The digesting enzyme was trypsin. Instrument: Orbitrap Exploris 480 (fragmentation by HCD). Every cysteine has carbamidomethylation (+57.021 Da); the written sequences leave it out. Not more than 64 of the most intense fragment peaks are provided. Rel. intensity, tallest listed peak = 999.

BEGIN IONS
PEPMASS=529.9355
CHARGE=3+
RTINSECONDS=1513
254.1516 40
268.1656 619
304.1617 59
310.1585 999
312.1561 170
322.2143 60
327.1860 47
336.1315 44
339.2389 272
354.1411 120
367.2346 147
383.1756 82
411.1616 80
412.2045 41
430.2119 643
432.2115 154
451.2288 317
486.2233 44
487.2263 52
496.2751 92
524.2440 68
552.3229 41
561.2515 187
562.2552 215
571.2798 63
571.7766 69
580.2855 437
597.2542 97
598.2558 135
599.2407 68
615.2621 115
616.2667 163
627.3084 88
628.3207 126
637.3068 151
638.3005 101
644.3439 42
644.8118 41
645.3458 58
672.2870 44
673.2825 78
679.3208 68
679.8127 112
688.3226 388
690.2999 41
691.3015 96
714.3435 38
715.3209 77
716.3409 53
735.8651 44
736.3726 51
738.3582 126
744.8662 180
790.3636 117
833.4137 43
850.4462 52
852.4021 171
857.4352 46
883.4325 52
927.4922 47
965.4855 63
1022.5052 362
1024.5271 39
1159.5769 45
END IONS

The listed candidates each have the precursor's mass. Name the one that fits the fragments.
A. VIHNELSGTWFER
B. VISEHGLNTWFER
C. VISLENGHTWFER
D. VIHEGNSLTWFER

Answer: B
Matched ions (b and y): 7 for A, 13 for B, 8 for C and 7 for D.

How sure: very high, 99%
Annotation:
304.1617 → y2
451.2288 → y3
637.3068 → y4
738.3582 → y5
852.4021 → y6
965.4855 → y7
1022.5052 → y8
1159.5769 → y9
580.2855 → y9^2
644.8118 → y10^2
688.3226 → y11^2
744.8662 → y12^2
850.4462 → b8
571.2798 → y9-H2O^2
571.7766 → y9-NH3^2
679.3208 → y11-H2O^2
679.8127 → y11-NH3^2
735.8651 → y12-H2O^2
833.4137 → b8-NH3
336.1315 → int(SEH-H2O)
354.1411 → int(SEH)
411.1616 → int(SEHG)
736.3726 → y12-H2O^2 M+1